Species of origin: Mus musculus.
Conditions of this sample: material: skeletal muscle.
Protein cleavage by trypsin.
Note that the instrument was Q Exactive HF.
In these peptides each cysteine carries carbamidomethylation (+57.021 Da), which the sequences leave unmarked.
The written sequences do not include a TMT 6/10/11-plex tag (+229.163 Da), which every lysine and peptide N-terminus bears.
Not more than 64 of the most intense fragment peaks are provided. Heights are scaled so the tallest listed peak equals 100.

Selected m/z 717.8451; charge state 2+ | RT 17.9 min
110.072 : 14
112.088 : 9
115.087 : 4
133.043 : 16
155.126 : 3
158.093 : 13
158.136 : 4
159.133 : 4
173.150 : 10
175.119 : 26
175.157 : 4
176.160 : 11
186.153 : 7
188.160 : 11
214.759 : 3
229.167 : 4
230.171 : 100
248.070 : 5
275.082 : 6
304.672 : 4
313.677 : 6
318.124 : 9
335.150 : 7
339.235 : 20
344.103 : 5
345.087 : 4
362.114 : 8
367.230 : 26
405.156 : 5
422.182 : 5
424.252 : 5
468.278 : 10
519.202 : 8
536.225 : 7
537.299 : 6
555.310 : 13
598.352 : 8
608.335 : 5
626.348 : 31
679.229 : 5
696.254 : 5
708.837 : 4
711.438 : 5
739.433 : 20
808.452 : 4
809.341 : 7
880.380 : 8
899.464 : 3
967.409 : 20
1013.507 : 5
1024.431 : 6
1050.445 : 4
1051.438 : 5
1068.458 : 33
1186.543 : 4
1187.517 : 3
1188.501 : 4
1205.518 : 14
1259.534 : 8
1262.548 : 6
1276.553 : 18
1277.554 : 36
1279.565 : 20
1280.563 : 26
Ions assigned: 175.119 -> y_1 +R; 335.150 -> y_2 +C; 422.182 -> y_3 +S; 536.225 -> y_4 +N; 696.254 -> y_5 +C; 809.341 -> y_6 +L; 880.380 -> y_7 +A; 967.409 -> y_8 +S; 1068.458 -> y_9 +T; 367.230 -> b_1 +H; 468.278 -> b_2 +T; 555.310 -> b_3 +S; 626.348 -> b_4 +A; 739.433 -> b_5 +L; 899.464 -> b_6 +C; 1013.507 -> b_7 +N; 158.093 -> y_1-NH3; 318.124 -> y_2-NH3; 405.156 -> y_3-NH3; 519.202 -> y_4-NH3; 679.229 -> y_5-NH3; 1050.445 -> y_9-H2O; 1051.438 -> y_9-NH3; 537.299 -> b_3-H2O; 608.335 -> b_4-H2O; 339.235 -> a_1; 598.352 -> a_4; 711.438 -> a_5; 708.837 -> p-H2O++; 248.070 -> internal-SC; 275.082 -> internal-CN; 344.103 -> internal-CNS-H2O; 362.114 -> internal-CNS; 110.072 -> immonium H; 112.088 -> immonium R-NH3; 133.043 -> immonium C(cam); 230.171 -> whole tag
Ranking: {"HTSALCNSCR": "99%"}
Mods: only the fixed ones
Calculated mass: 1433.6707 Da
Bond coverage: 9 of 9
Source protein: Talin-1 (Tln1, P26039)
Location: 1501-1510
Neutral mass: 1433.676 Da